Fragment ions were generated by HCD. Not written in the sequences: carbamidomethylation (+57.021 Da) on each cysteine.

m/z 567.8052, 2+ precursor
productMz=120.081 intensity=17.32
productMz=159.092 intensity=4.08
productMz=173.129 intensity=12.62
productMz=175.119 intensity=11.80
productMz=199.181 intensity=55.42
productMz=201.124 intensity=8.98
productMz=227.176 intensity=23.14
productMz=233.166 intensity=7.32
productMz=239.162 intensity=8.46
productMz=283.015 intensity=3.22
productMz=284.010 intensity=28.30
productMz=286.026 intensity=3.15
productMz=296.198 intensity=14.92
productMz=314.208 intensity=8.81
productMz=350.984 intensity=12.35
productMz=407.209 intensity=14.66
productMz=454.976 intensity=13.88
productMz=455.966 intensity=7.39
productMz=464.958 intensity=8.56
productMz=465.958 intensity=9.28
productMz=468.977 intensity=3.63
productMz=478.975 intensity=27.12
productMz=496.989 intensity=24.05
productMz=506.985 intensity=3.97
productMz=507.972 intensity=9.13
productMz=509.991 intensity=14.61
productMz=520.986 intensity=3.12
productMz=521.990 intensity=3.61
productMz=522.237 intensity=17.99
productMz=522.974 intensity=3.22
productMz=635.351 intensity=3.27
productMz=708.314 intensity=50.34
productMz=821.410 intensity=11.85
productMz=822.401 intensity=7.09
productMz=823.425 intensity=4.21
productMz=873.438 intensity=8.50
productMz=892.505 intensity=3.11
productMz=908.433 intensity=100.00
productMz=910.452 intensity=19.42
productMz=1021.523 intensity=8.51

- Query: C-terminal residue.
  That is arginine (R).

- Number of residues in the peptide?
  9 residues in total.

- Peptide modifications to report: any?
  No modification to report.

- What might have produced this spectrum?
  LLSLWDMTR 99%

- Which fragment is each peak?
  175.12 is y1 | 407.21 is y3 | 522.24 is y4 | 708.31 is y5 | 908.43 is y7 | 1021.52 is y8 | 227.18 is b2 | 314.21 is b3 | 296.20 is b3-18 | 199.18 is a2 | 173.13 is int. LS-28 | 201.12 is int. LS | 159.09 is W immonium

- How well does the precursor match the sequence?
  The m/z calculates to 567.8024, so the error is +4.9 ppm.

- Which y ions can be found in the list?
  y1, y3, y4, y5, y7 and y8.

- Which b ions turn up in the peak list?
  b2 and b3.

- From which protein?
  Two pore channel protein 2 (TPCN2, Q8NHX9), residues 537 to 545.